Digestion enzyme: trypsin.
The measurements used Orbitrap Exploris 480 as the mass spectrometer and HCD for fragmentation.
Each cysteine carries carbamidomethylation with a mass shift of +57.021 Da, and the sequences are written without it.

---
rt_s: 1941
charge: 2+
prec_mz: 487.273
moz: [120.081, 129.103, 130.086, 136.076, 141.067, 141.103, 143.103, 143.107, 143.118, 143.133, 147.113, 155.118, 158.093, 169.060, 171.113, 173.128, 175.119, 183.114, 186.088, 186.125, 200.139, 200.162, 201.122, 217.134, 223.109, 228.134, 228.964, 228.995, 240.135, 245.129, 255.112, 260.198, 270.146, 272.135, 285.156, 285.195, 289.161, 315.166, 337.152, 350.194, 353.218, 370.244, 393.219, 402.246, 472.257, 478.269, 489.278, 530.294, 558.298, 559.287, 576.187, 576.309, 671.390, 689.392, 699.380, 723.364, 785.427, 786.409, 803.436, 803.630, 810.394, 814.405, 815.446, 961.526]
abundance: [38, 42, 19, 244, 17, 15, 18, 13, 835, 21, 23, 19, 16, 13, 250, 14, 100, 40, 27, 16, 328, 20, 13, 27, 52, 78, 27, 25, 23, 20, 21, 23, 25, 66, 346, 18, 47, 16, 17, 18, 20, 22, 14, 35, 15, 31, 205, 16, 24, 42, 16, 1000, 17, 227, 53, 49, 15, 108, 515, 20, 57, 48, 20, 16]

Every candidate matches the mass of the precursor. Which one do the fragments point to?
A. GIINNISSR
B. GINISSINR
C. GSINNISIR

B, i.e. GINISSINR. Matched b and y ions stand at 4 for A, 9 for B and 1 for C.

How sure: 99%
Peaks accounted for: 576.309 = y5; 143.118 = a2; 803.436 = y7; 285.156 = b3; 200.139 = int. IN-28; 171.113 = b2; 689.392 = y6; 489.278 = y4; 786.409 = y7-17; 175.119 = y1; 228.134 = int. IN; 272.135 = y2-17; 289.161 = y2; 559.287 = y5-17; 183.114 = int. IS-18; 402.246 = y3; 478.269 = parent-18^2; 558.298 = y5-18; 158.093 = y1-17; 315.166 = int. NIS; 785.427 = y7-18; 393.219 = y7-18^2; 173.128 = int. IS-28; 201.122 = int. IS